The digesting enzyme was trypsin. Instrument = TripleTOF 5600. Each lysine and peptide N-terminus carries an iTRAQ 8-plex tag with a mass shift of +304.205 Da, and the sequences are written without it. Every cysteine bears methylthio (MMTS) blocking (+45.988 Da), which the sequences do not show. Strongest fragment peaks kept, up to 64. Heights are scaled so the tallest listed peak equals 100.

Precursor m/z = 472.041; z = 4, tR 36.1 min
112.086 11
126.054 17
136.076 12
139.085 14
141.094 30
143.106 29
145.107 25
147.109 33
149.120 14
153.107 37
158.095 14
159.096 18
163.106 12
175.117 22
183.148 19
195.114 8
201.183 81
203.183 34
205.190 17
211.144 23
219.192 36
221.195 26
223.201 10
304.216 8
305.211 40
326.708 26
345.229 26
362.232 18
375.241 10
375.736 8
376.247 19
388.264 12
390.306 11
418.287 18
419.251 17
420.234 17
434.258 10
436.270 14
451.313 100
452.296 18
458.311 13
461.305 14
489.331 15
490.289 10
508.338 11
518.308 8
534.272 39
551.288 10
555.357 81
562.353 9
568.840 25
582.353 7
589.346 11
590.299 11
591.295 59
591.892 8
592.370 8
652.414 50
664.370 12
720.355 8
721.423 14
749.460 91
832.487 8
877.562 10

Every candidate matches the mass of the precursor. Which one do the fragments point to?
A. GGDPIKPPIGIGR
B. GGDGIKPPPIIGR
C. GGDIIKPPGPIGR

Answer B: GGDGIKPPPIIGR.

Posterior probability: 99%
Annotation: 112.086: imm R-NH3; 158.095: y1-NH3; 175.117: y1; 305.211: whole tag; 326.708: y6²⁺; 345.229: y3; 362.232: b1; 375.241: y7²⁺; 419.251: b2; 458.311: y4; 534.272: b3; 555.357: y5; 568.840: b6²⁺; 591.295: b4; 652.414: y6; 749.460: y7